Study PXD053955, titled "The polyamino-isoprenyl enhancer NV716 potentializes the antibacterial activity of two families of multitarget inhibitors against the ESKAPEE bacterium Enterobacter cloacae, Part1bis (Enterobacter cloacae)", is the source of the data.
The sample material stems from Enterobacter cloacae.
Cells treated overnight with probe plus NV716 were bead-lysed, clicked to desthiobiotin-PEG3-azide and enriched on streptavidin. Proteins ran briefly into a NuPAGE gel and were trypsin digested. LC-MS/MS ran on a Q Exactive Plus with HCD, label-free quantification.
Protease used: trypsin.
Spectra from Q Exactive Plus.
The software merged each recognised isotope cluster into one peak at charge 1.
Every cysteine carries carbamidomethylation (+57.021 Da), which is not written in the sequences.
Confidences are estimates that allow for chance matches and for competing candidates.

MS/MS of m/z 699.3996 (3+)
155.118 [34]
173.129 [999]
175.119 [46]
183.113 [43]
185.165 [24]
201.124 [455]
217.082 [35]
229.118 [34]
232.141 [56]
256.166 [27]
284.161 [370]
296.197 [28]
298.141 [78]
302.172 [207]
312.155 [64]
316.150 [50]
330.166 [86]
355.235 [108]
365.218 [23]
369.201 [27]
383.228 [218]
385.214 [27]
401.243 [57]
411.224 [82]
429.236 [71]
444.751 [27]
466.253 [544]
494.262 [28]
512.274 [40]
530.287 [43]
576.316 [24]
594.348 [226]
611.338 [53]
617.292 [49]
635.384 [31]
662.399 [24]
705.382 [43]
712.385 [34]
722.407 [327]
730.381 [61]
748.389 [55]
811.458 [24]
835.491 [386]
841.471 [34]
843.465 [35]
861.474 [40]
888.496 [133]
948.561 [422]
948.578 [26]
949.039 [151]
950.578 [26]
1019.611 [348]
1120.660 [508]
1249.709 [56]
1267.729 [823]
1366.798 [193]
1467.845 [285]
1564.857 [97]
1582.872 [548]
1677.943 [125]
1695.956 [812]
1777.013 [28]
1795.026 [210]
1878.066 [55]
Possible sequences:
1. SLTVLDTVFTALLQKPHGR	99%
Monoisotopic mass: 2095.1790 Da | Precursor mass error: -1.0 ppm | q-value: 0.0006 | Protein: 3-dehydroquinate synthase (aroB, A0ABD0BLS1) | Species: Enterobacter cloacae | Neutral mass: 2095.177 Da | Residues whose order the peaks leave open: S1-L2
Assignments: a2 173.129; y1 175.119; b2-H2O 183.113; b2 201.124; DT internal 217.082; LD internal 229.118; y2 232.141; b3-H2O 284.161; DTV-H2O internal 298.141; b3 302.172; LDT-H2O internal 312.155; DTV internal 316.150; LDT internal 330.166; LLQ internal 355.235; y3 369.201; b4-H2O 383.228; b4 401.243; TVLD internal 429.236; y4 466.253; y5 594.348; b6-H2O 611.338; y6-NH3 705.382; b7-H2O 712.385; y6 722.407; b8-H2O 811.458; y7 835.491; y8 948.578; y9 1019.611; y10 1120.660; y11-H2O 1249.709; y11 1267.729; y12 1366.798; y13 1467.845; y14-H2O 1564.857; y14 1582.872; y15-H2O 1677.943; y15 1695.956; y16-H2O 1777.013; y16 1795.026; y17-H2O 1878.066